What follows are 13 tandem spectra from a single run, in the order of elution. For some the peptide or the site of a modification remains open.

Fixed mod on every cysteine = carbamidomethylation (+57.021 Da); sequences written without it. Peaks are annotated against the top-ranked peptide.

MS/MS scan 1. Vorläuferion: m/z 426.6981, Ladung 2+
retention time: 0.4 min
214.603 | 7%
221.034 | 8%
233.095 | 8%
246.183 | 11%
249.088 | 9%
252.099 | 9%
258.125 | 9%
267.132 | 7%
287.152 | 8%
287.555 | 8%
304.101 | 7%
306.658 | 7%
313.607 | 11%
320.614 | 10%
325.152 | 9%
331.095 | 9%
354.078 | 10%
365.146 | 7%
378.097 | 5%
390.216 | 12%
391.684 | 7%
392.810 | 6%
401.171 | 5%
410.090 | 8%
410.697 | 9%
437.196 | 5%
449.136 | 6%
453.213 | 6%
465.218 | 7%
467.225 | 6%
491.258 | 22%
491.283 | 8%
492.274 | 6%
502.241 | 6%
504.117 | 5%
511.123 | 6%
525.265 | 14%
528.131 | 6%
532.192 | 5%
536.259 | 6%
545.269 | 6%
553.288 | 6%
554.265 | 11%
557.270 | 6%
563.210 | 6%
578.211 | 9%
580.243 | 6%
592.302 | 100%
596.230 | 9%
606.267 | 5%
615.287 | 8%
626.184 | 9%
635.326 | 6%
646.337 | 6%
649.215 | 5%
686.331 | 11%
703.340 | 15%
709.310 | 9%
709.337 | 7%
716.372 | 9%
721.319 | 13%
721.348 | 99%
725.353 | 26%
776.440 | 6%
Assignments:
390.216 → y3
491.258 → y4
592.302 → y5
721.348 → y6
703.340 → y6-18
233.095 → a2
Leading candidate: METTSQR
How sure: 95%
Alternative assignments: -
Formula: C32H57N11O14S
Precursor mass error: +1.1 ppm
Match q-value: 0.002
Protein match: CopY/TcrY family transcriptional repressor (CCNA_01712, A0A0H3C8M5)
Residues the ladder does not order: S5-R7

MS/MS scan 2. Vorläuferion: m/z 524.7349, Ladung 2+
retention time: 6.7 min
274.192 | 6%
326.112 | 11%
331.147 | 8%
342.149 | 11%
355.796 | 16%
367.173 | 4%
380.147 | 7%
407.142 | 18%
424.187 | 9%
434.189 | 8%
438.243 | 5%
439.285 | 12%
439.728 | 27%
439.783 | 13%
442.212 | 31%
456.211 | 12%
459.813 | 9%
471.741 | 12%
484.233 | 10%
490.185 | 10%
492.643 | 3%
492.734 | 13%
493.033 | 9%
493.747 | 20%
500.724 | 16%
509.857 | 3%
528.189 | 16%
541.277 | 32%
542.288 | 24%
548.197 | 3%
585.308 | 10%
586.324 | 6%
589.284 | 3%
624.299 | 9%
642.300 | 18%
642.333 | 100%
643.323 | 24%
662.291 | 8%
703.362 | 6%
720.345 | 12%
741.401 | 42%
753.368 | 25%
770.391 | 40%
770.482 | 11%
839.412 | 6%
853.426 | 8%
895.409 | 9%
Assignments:
541.277 → y5
642.333 → y6
770.391 → y7
407.142 → b3
753.368 → y7-17
442.212 → y8-18(2+)
490.185 → b4-18
492.734 → parent-64(2+)
367.173 → internal GATH
Leading candidate: M[Oxidation]MQTGATHR
How sure: 60%
Alternative assignments: MM[Oxidation]QTGATHR - 30%
The doubt is over which residue is modified.
Protein match: Elongation factor 4 (lepA, B8H2Z7)

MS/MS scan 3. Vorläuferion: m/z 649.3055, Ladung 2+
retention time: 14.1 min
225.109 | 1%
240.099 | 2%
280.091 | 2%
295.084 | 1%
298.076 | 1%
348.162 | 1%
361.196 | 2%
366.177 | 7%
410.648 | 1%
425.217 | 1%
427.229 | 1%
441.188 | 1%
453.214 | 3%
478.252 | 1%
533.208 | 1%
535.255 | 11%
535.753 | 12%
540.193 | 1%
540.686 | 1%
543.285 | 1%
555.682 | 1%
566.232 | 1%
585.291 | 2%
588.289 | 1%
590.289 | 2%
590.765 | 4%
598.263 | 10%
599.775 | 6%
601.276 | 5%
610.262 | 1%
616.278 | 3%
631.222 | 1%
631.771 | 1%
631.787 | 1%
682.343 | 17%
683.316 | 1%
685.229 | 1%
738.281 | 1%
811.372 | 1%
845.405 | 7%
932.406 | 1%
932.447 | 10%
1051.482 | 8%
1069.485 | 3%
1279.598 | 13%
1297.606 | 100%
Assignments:
361.196 → y2
585.291 → y4
682.343 → y5
845.405 → y6
932.447 → y7
1069.485 → y8
535.255 → y8(2+)
599.775 → y9(2+)
366.177 → b3
453.214 → b4
616.278 → b5
1051.482 → y8-18
590.765 → y9-18(2+)
348.162 → b3-18
598.263 → b5-18
425.217 → a4
1297.606 → parent
535.753 → y8(2+)+i
Leading candidate: VEHSYPHSWR
How sure: 99%
Alternative assignments: -
Formula: C59H80N18O16
Precursor mass error: -2.7 ppm
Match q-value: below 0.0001
Protein match: Isoleucine--tRNA ligase (ileS, Q9AAA5)
Residues the ladder does not order: H7-S8, W9-R10

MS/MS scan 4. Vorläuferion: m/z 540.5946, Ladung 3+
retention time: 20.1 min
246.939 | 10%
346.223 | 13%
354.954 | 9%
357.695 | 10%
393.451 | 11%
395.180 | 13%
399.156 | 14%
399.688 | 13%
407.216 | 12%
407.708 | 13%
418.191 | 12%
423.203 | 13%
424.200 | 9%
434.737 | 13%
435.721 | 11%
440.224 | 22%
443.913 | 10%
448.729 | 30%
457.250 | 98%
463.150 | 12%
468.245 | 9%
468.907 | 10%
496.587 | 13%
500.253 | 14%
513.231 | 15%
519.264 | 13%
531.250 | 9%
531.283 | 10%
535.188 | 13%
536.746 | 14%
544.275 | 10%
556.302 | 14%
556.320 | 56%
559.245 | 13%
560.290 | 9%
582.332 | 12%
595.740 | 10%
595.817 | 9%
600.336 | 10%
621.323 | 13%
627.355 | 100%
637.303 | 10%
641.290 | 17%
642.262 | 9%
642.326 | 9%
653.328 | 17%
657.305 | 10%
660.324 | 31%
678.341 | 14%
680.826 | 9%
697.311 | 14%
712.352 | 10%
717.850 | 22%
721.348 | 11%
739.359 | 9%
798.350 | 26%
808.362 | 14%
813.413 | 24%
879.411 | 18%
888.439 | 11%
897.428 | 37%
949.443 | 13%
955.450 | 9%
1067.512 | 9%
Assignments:
531.283 → y5
660.324 → y6
949.443 → y9
595.817 → y11(2+)
653.328 → y12(2+)
717.850 → y13(2+)
813.413 → b9
407.216 → b9(2+)
642.326 → y6-18
395.180 → y7-18(2+)
519.264 → parent-64(3+)
Leading candidate: GGAEDKIAAM[Oxidation]EDAGIR
How sure: 90%
Alternative assignments: -
Formula: C65H110N20O26S
Precursor mass error: -0.1 ppm
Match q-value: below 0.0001
Protein match: Succinate--CoA ligase [ADP-forming] subunit alpha (sucD, A0A0H3C3C4)
Residues the ladder does not order: G1-A3, K6-I7, D12-R16

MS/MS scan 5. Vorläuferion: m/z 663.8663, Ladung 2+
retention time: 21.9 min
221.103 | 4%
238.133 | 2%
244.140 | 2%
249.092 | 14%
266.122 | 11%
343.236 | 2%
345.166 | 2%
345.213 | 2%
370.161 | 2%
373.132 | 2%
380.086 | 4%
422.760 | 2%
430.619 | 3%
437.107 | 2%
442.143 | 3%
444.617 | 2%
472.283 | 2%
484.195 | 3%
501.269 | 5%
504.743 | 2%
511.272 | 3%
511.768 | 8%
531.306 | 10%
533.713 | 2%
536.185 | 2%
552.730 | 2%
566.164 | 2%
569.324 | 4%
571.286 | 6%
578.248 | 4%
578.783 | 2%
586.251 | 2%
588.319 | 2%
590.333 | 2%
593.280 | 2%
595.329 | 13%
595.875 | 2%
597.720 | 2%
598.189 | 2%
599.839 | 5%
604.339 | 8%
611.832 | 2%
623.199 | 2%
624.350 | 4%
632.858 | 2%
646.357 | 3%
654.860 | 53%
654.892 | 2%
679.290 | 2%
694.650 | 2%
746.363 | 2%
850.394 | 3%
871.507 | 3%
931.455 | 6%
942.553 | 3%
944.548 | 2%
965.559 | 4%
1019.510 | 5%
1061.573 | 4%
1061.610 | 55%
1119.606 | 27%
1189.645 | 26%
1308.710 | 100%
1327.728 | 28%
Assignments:
501.269 → y5
1061.610 → y10
531.306 → y10(2+)
599.839 → y11(2+)
266.122 → b2
604.339 → b11(2+)
345.166 → b3-18
1119.606 → b10-17
1189.645 → b11-18
595.329 → b11-18(2+)
238.133 → a2
654.860 → parent-18(2+)
Leading candidate: QHPPRPLPNVAT
How sure: 90%
Alternative assignments: -
Formula: C59H95N19O16
Precursor mass error: -1.8 ppm
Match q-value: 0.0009
Protein match: O-antigen polymerase (CCNA_00470, A0A0H3C4R6)
Residues the ladder does not order: P3-L7, P8-A11

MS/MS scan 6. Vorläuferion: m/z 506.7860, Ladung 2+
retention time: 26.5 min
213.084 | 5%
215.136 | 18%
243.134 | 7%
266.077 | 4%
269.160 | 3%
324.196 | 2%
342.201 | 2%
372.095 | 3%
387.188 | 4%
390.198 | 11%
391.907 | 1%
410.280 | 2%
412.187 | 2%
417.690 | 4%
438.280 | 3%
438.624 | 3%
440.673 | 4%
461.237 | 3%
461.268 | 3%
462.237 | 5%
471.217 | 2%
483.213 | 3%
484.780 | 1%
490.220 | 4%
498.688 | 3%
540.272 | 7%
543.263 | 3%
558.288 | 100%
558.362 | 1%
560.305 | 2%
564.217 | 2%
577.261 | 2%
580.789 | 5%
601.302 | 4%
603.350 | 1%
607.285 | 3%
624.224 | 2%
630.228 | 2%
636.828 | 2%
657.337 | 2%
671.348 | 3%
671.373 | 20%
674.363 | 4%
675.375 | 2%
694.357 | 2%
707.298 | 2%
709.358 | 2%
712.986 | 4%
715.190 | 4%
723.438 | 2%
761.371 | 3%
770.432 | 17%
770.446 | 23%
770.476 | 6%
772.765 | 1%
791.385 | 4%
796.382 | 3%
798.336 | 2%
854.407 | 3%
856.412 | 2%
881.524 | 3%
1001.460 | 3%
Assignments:
390.198 → y4
461.237 → y5
558.288 → y6
671.373 → y7
770.446 → y8
243.134 → b2
342.201 → b3
540.272 → y6-18
324.196 → b3-18
215.136 → a2
Leading candidate: EIVIPAGADK
How sure: 99%
Alternative assignments: -
Formula: C45H77N11O15
Precursor mass error: -2.6 ppm
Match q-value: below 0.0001
Protein match: NADH-quinone oxidoreductase subunit H (nuoH, Q9A6Y1)
Residues the ladder does not order: E1-I2, G7-K10

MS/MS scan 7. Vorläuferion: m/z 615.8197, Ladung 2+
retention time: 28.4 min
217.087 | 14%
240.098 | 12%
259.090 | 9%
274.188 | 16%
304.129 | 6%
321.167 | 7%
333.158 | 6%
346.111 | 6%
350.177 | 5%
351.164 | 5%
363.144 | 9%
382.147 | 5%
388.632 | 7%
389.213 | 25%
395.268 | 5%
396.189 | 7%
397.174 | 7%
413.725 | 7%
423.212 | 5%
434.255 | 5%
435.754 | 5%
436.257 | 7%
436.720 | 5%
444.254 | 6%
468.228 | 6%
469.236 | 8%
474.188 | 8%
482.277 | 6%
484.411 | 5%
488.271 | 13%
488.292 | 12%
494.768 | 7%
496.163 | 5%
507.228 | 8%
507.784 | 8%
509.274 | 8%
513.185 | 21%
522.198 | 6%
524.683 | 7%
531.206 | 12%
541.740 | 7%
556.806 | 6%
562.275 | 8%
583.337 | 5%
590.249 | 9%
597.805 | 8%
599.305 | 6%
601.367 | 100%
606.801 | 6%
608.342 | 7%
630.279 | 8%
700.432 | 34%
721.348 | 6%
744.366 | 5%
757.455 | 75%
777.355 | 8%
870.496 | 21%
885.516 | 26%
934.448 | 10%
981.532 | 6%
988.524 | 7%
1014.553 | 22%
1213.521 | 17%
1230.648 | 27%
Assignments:
274.188 → y2
389.213 → y3
488.292 → y4
601.367 → y5
700.432 → y6
757.455 → y7
885.516 → y8
1014.553 → y9
507.784 → y9(2+)
474.188 → b4
531.206 → b5
630.279 → b6
434.255 → y8-18(2+)
513.185 → b5-18
259.090 → internal EE
Leading candidate: SEEQGVLVDVR
How sure: 99%
Alternative assignments: -
Formula: C51H87N15O20
Precursor mass error: -0.3 ppm
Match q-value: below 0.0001
Protein match: Sulfur carrier protein FdhD (fdhD, A0A0H3C7T3)
Residues the ladder does not order: S1-E2, V10-R11

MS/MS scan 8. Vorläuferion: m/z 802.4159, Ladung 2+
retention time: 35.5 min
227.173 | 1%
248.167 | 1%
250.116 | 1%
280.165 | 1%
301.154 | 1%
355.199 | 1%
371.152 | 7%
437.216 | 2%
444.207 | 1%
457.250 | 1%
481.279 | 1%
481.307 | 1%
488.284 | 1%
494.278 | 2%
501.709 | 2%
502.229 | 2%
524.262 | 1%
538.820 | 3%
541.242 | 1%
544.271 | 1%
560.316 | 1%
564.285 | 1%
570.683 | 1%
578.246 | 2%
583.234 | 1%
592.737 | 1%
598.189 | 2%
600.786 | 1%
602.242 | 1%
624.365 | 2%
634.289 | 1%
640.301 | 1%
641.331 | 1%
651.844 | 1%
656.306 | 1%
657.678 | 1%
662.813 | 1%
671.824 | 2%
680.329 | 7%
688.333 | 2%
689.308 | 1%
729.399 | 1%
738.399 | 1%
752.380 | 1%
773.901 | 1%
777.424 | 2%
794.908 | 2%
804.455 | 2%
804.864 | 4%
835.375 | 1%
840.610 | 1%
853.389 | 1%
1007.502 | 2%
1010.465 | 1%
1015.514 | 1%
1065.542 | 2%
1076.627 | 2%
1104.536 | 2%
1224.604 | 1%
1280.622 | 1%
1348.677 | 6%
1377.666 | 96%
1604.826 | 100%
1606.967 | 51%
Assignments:
777.424 → y7
1007.502 → y9
1280.622 → y12
1377.666 → y13
227.173 → b2
1104.536 → y10-18
680.329 → y13-18(2+)
371.152 → internal PGTD
Leading candidate: ILPGTDTEVANAFQK
How sure: 90%
Alternative assignments: -
Formula: C71H114N18O24
Precursor mass error: -5.0 ppm
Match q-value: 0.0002
Protein match: Dihydrolipoyl dehydrogenase (CCNA_00346, A0A0H3C3C8)
Residues the ladder does not order: G4-D6, T7-E8, V9-K15

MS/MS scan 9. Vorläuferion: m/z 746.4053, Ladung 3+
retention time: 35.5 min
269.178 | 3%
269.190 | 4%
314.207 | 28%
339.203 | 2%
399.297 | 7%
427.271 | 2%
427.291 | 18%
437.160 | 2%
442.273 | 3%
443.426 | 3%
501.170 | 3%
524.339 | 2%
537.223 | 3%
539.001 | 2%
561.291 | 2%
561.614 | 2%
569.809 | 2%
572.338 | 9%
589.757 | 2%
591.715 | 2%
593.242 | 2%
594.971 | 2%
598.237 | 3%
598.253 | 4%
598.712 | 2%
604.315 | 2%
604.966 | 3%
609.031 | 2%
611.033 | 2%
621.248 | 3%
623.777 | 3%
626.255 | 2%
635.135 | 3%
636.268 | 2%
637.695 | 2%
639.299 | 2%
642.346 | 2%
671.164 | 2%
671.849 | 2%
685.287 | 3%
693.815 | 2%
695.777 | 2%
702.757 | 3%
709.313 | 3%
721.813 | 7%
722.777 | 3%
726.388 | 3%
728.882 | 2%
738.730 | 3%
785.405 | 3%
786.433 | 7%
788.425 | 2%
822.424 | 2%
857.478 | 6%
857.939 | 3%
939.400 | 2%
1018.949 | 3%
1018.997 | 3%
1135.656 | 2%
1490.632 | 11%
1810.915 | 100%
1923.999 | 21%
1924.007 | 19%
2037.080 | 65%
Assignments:
572.338 → y5
786.433 → y7
857.478 → y8
728.882 → y13(2+)
1810.915 → y16
1923.999 → y17
2037.080 → y18
314.207 → b3
427.291 → b4
524.339 → b5
726.388 → b13(2+)
399.297 → a4
339.203 → internal IPQ
Leading candidate: TVLIPQENEKDLADVPQTVK
How sure: 90%
Alternative assignments: -
Formula: C98H165N25O34
Precursor mass error: -0.4 ppm
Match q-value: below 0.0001
Protein match: Lon protease (lon, B8GX12)
Residues the ladder does not order: T1-V2, Q6-E7, N8-L12, D14-V15, P16-K20

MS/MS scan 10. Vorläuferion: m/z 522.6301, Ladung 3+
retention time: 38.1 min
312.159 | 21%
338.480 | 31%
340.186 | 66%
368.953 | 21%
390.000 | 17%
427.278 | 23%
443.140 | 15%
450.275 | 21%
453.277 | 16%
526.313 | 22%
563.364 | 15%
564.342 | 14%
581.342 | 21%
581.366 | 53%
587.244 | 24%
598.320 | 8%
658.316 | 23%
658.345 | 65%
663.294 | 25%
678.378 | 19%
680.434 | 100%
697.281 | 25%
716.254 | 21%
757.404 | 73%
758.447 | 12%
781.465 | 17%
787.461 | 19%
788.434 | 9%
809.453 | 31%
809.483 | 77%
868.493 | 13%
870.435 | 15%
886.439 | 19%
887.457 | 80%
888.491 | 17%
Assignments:
658.345 → y6
757.404 → y7
886.439 → y8
581.366 → b5
680.434 → b6
809.483 → b7
450.275 → b4-18
563.364 → b5-18
564.342 → b5-17
340.186 → internal PLE
Leading candidate: KPLEIVEVDLEGPK
How sure: 90%
Alternative assignments: -
Formula: C71H120N16O23
Precursor mass error: -1.8 ppm
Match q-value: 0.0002
Protein match: S-(hydroxymethyl)glutathione dehydrogenase (CCNA_02601, A0A0H3CCJ0)
Residues the ladder does not order: K1-I5, D9-K14

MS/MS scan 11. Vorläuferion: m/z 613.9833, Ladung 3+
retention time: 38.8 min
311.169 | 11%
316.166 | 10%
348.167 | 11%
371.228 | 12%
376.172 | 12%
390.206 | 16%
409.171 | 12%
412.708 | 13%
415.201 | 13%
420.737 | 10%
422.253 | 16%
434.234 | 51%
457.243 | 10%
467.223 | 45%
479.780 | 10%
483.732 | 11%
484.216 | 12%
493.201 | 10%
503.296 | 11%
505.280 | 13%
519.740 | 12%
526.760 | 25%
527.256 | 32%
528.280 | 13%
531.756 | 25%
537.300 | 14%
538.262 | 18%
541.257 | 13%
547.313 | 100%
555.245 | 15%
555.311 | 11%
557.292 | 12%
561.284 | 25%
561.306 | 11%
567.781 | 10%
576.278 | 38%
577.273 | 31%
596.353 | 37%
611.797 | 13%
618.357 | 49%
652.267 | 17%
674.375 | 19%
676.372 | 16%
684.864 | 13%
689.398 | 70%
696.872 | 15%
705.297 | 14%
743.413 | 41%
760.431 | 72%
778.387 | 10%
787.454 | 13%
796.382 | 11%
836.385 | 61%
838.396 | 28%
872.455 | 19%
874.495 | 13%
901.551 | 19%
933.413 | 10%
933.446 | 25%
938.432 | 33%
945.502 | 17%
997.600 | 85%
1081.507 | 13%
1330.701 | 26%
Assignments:
434.234 → y4
547.313 → y5
618.357 → y6
689.398 → y7
760.431 → y8
836.385 → b9
933.446 → b10
467.223 → b10(2+)
576.278 → b12(2+)
611.797 → b13(2+)
743.413 → y8-17
531.756 → b11-18(2+)
316.166 → internal PFA
Leading candidate: LAAGHGVDDPFAAAISATR
How sure: 90%
Alternative assignments: -
Formula: C80H126N24O26
Precursor mass error: +0.3 ppm
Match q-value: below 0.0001
Protein match: Photosensory histidine protein kinase LovK (lovK, A0A0H3C379)
Residues the ladder does not order: L1-D9, S16-R19

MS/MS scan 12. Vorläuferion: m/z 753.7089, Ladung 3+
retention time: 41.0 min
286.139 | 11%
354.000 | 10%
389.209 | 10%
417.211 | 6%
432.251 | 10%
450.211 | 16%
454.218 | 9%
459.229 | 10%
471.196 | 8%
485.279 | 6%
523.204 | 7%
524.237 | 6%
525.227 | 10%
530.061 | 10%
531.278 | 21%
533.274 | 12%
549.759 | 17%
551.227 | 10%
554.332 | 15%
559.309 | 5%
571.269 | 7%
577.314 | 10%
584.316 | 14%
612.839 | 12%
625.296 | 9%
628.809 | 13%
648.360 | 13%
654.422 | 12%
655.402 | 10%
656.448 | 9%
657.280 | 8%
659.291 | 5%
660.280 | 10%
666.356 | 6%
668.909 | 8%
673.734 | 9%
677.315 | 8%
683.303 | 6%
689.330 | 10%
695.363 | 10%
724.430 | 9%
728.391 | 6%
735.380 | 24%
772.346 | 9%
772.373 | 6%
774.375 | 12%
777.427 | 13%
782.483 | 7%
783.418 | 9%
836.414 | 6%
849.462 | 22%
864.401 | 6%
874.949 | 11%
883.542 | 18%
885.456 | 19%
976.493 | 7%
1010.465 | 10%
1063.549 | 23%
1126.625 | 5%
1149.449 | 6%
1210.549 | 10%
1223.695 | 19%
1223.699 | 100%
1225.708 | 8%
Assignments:
531.278 → y5
777.427 → y7
389.209 → y7(2+)
657.280 → b6
450.211 → b8(2+)
549.759 → b10(2+)
525.227 → b5-18
Leading candidate: KDPDSNIEQAVDLGFVGEPTK
How sure: 90%
Alternative assignments: -
Formula: C98H155N25O36
Precursor mass error: -0.8 ppm
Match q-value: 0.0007
Protein match: Acetylglutamate kinase (argB, B8GYF5)
Residues the ladder does not order: K1-N6, I7-E8, Q9-A10, V11-G14, F15-V16, G17-K21

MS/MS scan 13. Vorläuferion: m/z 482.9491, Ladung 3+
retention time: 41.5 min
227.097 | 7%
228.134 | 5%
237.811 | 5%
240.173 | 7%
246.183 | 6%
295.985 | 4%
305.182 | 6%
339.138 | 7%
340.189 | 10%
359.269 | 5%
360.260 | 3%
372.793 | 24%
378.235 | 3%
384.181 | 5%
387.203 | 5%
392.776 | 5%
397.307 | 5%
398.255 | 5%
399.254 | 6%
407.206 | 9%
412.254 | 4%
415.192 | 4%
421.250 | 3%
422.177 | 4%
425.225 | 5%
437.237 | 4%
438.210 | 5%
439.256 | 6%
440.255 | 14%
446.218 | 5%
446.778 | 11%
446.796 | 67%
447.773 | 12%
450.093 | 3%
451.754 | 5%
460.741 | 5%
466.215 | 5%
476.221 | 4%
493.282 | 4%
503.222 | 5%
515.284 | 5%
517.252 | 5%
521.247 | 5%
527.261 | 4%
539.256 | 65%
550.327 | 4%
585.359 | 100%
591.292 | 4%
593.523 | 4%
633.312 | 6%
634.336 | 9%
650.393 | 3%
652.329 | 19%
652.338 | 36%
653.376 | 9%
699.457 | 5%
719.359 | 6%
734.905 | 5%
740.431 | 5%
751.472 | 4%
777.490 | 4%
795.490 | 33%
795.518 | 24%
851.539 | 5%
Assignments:
246.183 → y2
359.269 → y3
585.359 → y5
795.490 → y7
398.255 → y7(2+)
539.256 → b6
652.338 → b7
777.490 → y7-18
407.206 → b4-18
521.247 → b6-18
634.336 → b7-18
228.134 → internal GGL
437.237 → internal PLPE
439.256 → internal PELV
Leading candidate: HSTVGGLPLPELVK
How sure: 90%
Alternative assignments: -
Formula: C66H111N17O19
Precursor mass error: +0.9 ppm
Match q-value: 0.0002
Protein match: Malate dehydrogenase (mdh, B8GVT2)
Residues the ladder does not order: H1-G6, P8-L9, P10-E11, V13-K14

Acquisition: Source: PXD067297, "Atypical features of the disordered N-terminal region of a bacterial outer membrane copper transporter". Sample origin: Caulobacter vibrioides NA1000. Recorded for this sample: strain: NA1000; medium: PYE. The peptides come from proteins digested with trypsin. The peptides were measured on timsTOF Pro.